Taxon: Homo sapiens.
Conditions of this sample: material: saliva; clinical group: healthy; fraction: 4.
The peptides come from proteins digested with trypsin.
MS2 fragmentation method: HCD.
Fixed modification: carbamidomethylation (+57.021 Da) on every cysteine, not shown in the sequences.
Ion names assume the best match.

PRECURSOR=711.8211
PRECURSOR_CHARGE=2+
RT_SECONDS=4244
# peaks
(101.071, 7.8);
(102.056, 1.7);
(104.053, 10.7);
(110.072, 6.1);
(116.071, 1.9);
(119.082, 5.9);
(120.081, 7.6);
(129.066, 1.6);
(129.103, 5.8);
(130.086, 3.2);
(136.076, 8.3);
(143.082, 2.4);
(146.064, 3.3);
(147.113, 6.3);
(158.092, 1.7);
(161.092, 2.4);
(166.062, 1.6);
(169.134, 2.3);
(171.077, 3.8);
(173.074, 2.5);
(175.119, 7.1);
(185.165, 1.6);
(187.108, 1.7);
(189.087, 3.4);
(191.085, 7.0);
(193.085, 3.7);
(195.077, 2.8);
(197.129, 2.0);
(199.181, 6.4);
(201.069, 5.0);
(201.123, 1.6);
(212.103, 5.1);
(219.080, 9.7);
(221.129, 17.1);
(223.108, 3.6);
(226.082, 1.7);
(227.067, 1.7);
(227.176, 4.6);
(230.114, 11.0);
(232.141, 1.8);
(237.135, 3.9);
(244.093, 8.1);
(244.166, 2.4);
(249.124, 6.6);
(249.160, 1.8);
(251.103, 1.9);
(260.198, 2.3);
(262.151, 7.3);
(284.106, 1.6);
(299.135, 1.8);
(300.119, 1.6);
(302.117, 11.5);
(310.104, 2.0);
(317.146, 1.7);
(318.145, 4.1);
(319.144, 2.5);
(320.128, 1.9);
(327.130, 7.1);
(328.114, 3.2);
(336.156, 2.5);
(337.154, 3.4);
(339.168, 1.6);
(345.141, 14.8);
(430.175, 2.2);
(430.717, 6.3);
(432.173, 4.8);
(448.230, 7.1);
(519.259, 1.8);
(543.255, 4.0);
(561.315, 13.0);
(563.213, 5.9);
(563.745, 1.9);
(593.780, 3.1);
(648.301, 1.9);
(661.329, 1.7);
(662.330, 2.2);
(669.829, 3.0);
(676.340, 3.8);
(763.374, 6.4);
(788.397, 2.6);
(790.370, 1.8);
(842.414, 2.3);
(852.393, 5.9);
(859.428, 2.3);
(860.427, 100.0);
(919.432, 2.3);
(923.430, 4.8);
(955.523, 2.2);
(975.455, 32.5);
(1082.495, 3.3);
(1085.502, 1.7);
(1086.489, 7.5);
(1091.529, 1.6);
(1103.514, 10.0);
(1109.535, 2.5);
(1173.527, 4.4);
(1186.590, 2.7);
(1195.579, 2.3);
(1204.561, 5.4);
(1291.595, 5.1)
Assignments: y1 at 175.12, y2 at 262.15, y3 at 448.23, y4 at 561.32, y5 at 676.34, y6 at 763.37, y7 at 860.43, y7++ at 430.72, y8 at 975.46, y9 at 1103.51, y10 at 1204.56, y11 at 1291.60, b2 at 219.08, b3 at 320.13, b5 at 563.21, y1-NH3 at 158.09, y7-H2O at 842.41, y9-H2O at 1085.50, y9-NH3 at 1086.49, y9-H2O++ at 543.26, y10-H2O++ at 593.78, b2-H2O at 201.07, b3-H2O at 302.12, b4-H2O at 430.18, a2 at 191.09, int ST-CO at 161.09, int ST-H2O at 171.08, int ST at 189.09, int TQ-H2O at 212.10, int TQ at 230.11, int QD at 244.09, int STQ-H2O at 299.14, int DPS at 300.12, int STQ at 317.15, int TQD-H2O at 327.13, int TQD at 345.14, int STQD at 432.17, immonium Q at 101.07, immonium M at 104.05
Interpretation: MSTQDPSDLWSR (prob. 99%)
PTMs: none
Formula: C59H91N17O22S
Monoisotopic mass: 1421.6245 Da
Organism: Homo sapiens
Order taken from the database: none
Another precursor seems to contribute: TFSYAGFEM(+15.99)QPK, 2+, precursor 711.33. Ions: y1 at 147.11, y2 at 244.17, b2 at 249.12, b3 at 336.16, y4 at 519.26, y5 at 648.30, y7 at 852.39, y8 at 923.43, y10 at 1173.53